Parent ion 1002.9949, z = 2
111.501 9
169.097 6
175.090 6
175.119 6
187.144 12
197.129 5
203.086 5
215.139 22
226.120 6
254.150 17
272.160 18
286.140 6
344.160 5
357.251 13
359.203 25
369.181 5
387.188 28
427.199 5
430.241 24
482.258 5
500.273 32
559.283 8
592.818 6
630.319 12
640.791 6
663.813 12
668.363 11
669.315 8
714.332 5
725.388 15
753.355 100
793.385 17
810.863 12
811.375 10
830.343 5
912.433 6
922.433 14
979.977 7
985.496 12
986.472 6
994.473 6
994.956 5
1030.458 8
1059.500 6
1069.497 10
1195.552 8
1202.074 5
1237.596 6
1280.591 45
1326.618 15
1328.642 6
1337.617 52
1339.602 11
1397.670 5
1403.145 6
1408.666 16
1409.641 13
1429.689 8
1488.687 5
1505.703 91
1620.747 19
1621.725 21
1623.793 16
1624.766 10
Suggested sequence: ITGLDPAGPNFEYAEAPSR, 0.90
Formula: C89H133N23O30; Monoisotopic mass: 2003.9589 Da; Mass error: +8.2 ppm; Share of listed intensity explained: 72%; From protein: Lipoprotein lipase (Lpl, P11152); Precursor neutral mass: 2003.975 Da; Stretches of unproven order: I1-T2, P9-N10, P17-S18
Assigned peaks:
int(PA)	169.097
y1	175.119
a2	187.144
b2-H2O	197.129
b2	215.139
int(PAG)	226.120
b3-H2O	254.150
b3	272.160
int(GLD)	286.140
y3	359.203
int(TGLD)	387.188
y4	430.241
b5-H2O	482.258
b5	500.273
y5	559.283
y6	630.319
y11++	640.791
b7	668.363
y12++	669.315
b8	725.388
y14++	753.355
y7	793.385
y15++	810.863
y8	922.433
p-NH3++	994.473
y9	1069.497
b12-NH3	1195.552
y11	1280.591
y12	1337.617
y13	1408.666
y14-NH3	1488.687
y14	1505.703
y15	1620.747

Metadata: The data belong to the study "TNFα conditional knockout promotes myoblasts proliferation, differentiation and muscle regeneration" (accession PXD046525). Sample species: Mus musculus. Recorded for this sample: material: primary myoblasts; genotype: floxed control (Tnf flox); time: 2 days differentiation; extract: cytoplasmic protein fraction. The sample was digested using trypsin. Acquisition: HCD on Orbitrap Exploris 480.